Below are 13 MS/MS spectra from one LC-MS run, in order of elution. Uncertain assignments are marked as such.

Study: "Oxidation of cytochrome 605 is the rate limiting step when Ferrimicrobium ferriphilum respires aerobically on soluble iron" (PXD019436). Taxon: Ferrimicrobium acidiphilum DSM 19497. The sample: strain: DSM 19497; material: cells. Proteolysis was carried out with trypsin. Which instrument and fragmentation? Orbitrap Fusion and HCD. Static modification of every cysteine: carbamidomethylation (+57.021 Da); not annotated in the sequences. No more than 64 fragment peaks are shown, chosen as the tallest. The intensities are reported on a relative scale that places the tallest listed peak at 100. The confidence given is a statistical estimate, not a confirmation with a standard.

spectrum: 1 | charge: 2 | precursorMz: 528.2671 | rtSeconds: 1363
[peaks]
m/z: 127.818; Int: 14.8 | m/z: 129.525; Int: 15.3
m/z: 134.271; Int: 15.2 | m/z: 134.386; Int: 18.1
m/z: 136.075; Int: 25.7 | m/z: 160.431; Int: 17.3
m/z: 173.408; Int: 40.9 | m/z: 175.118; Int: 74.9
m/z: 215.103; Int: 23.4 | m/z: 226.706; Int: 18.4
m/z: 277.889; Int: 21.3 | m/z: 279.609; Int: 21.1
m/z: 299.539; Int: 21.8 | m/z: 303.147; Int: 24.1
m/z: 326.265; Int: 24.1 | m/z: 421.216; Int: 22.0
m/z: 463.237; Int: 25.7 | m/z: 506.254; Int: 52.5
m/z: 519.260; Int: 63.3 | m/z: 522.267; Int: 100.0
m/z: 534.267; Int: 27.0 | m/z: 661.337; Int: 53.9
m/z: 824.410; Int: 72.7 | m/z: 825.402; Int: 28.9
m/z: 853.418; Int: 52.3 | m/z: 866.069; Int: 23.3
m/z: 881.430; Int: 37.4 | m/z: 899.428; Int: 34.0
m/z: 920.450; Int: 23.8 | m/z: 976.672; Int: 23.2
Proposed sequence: (+42.01)-ATYRPSYR
Conf.: 0.35
Neutral mass: 1054.520 Da
Ion assignments:
175.118  y(1)
522.267  y(4)
421.216  y(6)^2+
215.103  b(2)
534.267  b(4)
881.430  b(7)
661.337  y(5)-17
824.410  y(6)-17
463.237  y(7)-17^2+
853.418  a(7)
519.260  p-18^2+
136.075  Y immonium

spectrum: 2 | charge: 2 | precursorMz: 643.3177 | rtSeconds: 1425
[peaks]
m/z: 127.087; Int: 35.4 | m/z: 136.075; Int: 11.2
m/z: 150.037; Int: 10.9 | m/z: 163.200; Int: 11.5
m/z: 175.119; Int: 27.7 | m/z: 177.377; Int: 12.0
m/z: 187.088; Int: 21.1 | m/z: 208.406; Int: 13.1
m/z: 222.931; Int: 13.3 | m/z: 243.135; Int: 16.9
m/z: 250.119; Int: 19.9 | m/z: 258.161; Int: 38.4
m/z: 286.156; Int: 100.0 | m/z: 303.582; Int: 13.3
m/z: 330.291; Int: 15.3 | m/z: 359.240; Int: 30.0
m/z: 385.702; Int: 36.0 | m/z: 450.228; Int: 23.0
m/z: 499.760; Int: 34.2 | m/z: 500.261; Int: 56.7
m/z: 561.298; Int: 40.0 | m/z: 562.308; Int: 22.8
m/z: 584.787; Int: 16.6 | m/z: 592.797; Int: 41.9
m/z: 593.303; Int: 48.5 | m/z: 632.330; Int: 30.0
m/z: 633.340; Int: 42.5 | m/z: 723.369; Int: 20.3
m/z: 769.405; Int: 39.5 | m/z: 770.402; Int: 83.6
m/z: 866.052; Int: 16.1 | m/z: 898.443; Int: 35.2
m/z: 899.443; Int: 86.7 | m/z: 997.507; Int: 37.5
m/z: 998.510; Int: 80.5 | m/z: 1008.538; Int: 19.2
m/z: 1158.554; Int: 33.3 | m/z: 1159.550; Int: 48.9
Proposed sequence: no confident match
Neutral mass: 1284.621 Da

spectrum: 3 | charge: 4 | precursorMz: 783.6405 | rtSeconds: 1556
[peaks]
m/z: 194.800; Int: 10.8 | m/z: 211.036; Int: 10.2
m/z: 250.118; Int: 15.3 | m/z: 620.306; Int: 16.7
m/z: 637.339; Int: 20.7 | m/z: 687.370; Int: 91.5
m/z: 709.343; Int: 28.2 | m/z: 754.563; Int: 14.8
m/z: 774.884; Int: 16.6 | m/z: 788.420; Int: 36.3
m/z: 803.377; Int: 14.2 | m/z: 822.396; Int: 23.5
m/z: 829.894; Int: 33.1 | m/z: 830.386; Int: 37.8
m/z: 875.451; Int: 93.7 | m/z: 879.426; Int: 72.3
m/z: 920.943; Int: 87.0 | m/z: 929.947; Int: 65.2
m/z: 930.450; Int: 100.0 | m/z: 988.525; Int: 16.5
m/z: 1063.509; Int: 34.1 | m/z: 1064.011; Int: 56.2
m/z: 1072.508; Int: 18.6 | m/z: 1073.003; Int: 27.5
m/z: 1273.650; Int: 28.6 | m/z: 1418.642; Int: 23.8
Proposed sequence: no peptide assigned
Neutral mass: 3130.533 Da

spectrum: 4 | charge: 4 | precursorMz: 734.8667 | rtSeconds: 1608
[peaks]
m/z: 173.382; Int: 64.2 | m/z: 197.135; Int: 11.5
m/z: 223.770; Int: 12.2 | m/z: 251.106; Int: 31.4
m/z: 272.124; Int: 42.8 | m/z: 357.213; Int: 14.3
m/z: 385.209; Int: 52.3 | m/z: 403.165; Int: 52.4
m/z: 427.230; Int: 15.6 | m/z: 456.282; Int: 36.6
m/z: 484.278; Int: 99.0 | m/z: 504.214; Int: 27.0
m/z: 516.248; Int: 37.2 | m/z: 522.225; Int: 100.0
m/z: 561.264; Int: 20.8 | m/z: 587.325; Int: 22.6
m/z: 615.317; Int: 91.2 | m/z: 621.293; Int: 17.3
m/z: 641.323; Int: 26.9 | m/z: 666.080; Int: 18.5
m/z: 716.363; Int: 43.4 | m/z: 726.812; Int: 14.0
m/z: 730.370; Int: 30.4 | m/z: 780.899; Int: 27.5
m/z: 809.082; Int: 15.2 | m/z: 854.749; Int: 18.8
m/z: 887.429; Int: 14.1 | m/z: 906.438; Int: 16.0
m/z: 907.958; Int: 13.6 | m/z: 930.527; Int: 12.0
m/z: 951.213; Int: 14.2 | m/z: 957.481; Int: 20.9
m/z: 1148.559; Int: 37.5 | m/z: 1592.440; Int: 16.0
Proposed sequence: unassigned
Neutral mass: 2935.438 Da

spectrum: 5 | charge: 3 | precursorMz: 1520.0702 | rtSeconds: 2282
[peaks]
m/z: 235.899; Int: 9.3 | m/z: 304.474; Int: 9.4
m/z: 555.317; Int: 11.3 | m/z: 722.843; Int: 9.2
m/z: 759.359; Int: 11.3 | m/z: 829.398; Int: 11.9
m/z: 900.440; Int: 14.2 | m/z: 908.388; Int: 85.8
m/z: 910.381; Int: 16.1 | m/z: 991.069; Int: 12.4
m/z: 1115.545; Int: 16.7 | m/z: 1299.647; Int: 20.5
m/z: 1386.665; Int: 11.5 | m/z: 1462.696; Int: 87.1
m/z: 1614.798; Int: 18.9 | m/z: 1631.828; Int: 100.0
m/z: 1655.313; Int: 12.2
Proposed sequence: unassigned
Neutral mass: 4557.189 Da

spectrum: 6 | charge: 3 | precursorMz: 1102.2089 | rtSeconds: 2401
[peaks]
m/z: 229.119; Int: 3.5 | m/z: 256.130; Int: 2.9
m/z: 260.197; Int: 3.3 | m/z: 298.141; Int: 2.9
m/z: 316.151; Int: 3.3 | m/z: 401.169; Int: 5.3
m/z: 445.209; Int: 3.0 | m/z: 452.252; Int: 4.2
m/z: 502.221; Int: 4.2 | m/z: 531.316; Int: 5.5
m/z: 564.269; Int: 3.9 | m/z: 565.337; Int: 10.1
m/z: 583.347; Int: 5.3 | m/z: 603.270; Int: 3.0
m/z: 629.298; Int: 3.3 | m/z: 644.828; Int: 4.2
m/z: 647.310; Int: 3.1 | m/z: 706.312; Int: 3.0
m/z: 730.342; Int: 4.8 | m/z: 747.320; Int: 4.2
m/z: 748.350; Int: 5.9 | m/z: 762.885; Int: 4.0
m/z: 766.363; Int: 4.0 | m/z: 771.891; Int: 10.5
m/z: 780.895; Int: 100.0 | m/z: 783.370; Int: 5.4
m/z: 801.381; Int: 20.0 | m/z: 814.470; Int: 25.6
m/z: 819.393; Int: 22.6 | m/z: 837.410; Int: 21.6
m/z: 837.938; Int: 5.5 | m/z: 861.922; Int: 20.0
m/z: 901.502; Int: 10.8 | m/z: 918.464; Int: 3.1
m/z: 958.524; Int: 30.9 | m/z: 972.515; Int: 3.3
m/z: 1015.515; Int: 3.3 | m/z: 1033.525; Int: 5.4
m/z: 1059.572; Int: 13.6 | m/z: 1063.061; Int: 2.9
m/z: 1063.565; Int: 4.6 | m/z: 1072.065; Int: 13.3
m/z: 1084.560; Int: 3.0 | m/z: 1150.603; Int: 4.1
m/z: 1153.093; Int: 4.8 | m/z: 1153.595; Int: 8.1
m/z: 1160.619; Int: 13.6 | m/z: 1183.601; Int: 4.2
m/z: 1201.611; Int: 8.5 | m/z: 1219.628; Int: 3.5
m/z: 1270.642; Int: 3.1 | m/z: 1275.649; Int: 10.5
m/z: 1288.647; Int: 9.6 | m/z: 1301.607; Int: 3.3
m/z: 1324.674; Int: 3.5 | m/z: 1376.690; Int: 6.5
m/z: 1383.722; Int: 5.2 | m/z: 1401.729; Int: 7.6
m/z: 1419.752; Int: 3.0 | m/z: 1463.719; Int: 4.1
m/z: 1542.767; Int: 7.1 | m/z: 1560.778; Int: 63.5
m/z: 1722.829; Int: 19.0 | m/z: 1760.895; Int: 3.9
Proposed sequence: unknown
Neutral mass: 3303.605 Da

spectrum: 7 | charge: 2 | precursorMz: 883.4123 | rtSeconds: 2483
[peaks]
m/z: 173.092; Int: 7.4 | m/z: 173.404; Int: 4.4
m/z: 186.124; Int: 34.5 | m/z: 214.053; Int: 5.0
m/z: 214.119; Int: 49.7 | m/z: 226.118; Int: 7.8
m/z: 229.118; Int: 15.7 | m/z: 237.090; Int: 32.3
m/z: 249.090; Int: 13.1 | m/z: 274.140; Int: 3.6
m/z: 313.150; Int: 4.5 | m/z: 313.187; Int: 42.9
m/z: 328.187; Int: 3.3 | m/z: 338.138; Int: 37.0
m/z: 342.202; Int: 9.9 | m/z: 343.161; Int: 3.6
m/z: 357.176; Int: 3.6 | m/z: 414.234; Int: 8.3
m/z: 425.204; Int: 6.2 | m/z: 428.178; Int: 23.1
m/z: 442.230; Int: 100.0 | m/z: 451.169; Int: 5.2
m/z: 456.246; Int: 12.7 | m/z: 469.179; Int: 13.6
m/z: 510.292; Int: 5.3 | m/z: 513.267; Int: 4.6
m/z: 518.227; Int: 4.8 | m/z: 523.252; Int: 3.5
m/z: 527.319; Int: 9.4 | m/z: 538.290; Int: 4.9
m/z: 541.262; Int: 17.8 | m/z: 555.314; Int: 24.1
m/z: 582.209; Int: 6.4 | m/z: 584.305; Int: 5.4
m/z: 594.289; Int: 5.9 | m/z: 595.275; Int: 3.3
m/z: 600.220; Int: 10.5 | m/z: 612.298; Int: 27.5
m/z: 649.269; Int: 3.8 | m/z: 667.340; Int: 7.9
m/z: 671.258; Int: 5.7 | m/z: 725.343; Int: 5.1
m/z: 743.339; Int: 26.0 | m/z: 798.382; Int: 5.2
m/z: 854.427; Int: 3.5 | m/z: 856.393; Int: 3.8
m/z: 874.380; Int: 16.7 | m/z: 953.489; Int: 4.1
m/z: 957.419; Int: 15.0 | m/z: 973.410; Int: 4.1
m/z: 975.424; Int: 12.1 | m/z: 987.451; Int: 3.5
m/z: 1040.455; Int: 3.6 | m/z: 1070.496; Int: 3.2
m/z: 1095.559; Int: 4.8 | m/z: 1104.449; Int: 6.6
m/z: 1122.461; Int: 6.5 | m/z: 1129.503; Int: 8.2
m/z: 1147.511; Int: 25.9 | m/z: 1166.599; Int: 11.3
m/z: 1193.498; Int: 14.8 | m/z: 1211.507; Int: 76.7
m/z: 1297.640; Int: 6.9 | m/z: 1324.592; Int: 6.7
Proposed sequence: unassigned
Neutral mass: 1764.810 Da

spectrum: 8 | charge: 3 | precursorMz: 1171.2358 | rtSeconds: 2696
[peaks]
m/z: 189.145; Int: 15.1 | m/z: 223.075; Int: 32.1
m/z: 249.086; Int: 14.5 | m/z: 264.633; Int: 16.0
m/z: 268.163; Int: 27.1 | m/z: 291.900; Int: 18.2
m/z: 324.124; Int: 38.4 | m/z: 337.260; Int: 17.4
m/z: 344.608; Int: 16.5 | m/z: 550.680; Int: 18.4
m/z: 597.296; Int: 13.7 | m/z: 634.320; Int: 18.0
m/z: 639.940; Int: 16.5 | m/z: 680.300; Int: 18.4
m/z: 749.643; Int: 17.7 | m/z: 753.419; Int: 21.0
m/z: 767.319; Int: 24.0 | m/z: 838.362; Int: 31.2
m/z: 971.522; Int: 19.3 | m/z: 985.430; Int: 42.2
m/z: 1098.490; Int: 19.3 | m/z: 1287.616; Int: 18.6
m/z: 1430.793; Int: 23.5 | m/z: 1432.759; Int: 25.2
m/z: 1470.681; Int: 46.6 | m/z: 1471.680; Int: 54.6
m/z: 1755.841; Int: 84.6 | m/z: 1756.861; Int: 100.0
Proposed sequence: no reliable match
Neutral mass: 3510.686 Da

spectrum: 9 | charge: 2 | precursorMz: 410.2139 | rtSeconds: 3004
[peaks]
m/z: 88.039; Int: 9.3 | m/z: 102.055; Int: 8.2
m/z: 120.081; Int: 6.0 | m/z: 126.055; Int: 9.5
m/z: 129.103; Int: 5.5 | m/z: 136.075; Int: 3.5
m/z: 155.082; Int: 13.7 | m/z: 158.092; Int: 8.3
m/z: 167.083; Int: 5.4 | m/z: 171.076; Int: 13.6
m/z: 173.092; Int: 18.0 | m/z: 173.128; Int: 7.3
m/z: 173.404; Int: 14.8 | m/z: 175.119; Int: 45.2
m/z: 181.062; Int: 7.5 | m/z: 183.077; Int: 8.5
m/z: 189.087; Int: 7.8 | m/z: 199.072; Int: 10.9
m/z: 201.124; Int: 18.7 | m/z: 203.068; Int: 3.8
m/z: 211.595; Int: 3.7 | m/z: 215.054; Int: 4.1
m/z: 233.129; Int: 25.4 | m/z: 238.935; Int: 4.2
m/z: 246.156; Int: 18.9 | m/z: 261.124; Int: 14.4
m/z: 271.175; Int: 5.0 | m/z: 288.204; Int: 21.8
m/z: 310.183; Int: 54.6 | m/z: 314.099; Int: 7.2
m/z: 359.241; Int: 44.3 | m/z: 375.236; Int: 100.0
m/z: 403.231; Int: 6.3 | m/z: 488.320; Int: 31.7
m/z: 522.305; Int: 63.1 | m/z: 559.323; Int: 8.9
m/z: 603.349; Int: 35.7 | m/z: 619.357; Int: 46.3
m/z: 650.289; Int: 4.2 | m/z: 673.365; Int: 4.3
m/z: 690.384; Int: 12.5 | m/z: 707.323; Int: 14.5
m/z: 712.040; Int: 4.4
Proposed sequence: ESDLSIR
Conf.: 0.98
Chemical formula: C33H58N10O14
Precursor error: -0.2 ppm
Intensity explained: 40%
Bonds covered: 6 of 6
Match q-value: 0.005
Neutral mass: 818.413 Da
Ion assignments:
175.119  y(1)
288.204  y(2)
375.236  y(3)
488.320  y(4)
603.349  y(5)
690.384  y(6)
158.092  y(1)-17
271.175  y(2)-17
199.072  b(2)-18
314.099  b(3)-18
102.055  a(1)
189.087  a(2)
88.039  D immonium

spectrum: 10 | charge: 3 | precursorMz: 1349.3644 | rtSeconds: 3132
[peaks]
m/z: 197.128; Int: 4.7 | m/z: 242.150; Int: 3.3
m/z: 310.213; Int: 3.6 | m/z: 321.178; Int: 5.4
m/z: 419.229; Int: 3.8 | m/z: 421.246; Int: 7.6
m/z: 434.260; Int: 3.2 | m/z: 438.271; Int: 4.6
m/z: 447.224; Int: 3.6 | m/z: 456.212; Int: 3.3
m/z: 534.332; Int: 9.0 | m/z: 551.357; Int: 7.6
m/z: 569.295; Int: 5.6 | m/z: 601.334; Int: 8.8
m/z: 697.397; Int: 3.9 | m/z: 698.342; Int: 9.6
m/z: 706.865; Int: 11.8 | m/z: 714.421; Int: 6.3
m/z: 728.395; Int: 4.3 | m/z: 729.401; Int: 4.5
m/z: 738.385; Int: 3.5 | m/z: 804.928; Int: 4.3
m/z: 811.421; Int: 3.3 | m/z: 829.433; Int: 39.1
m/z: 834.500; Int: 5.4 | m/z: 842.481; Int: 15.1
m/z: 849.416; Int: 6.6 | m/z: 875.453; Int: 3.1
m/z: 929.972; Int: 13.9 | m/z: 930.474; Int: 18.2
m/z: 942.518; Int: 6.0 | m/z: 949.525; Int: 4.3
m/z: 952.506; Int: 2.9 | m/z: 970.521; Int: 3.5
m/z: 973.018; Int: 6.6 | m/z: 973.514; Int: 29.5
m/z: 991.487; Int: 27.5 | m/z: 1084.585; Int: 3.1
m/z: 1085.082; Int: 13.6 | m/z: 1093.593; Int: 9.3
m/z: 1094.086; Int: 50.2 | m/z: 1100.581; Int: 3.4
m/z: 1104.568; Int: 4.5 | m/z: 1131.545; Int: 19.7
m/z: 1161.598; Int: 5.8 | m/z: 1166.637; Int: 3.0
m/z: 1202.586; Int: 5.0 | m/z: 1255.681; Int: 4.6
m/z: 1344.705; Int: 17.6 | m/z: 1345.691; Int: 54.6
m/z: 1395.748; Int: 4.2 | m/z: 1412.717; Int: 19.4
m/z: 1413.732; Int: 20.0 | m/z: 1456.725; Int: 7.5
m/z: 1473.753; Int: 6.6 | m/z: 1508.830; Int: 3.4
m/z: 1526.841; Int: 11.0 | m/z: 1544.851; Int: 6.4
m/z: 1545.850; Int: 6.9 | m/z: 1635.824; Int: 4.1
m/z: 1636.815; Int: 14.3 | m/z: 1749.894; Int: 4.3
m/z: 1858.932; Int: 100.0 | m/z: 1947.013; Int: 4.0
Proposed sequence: no confident match
Neutral mass: 4045.071 Da

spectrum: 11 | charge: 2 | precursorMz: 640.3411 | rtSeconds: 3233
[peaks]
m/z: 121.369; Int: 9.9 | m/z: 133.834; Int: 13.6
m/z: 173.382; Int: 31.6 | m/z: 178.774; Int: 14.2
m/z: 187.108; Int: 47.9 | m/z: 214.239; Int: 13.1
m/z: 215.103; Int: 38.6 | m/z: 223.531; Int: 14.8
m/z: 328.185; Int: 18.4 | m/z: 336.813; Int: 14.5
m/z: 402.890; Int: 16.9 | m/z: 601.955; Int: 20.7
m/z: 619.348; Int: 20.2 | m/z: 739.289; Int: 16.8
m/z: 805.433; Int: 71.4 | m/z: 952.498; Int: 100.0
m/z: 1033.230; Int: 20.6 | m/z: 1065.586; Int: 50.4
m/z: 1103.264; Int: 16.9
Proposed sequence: DVSGAFSARTIR
Conf.: 0.30
Neutral mass: 1278.668 Da
Ion assignments:
1065.586  y(10)
215.103  b(2)
187.108  a(2)

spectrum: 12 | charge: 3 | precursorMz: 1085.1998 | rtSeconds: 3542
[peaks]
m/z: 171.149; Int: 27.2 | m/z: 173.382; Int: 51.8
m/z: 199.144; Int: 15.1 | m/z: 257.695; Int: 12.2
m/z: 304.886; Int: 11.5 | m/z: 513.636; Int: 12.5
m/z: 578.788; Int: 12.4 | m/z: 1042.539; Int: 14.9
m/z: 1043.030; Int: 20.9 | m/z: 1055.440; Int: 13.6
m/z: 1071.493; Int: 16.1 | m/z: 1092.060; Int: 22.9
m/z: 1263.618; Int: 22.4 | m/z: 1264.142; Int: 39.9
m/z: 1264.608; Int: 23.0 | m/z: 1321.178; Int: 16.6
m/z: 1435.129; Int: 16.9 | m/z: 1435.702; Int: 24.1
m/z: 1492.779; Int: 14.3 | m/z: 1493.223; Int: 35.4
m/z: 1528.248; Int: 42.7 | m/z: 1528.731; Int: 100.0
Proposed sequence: VVADDDLDEVVEEFATNLANLSSAATGFGKR
Conf.: 0.60
Neutral mass: 3252.578 Da
Ion assignments:
1042.539  y(20)^2+
1092.060  y(21)^2+
1263.618  y(24)^2+
1528.248  y(29)^2+
199.144  b(2)
1071.493  b(10)
171.149  a(2)

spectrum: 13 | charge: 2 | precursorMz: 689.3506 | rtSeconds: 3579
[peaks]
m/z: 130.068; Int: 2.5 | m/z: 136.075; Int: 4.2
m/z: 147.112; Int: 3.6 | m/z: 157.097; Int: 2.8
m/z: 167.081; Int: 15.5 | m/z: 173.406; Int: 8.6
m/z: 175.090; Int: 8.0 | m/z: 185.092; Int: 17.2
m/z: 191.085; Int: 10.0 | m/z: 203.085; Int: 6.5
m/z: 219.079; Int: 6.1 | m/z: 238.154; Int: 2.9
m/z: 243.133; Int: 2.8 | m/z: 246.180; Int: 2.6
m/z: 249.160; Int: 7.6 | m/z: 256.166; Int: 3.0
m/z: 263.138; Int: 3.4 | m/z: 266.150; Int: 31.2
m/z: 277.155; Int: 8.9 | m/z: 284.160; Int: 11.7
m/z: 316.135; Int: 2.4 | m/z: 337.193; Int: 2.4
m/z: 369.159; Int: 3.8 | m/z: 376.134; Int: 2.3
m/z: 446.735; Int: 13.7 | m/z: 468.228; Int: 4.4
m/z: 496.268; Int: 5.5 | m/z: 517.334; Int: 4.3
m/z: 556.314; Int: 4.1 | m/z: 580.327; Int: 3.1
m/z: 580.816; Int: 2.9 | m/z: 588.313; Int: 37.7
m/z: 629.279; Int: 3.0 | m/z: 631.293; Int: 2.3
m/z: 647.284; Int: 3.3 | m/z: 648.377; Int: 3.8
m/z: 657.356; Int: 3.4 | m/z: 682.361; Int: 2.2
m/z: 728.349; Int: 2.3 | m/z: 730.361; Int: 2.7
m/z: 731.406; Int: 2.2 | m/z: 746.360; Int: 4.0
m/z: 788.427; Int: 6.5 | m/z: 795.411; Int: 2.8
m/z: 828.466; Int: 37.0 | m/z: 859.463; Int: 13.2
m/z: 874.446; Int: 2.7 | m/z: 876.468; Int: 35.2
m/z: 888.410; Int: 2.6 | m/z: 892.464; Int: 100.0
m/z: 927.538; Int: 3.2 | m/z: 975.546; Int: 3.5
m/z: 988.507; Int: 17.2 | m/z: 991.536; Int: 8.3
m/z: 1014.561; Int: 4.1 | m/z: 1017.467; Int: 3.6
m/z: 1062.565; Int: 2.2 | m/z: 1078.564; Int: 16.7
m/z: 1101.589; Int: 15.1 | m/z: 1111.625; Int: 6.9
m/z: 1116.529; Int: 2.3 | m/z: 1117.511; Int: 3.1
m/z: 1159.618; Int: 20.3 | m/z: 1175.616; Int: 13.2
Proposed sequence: unknown
Neutral mass: 1376.687 Da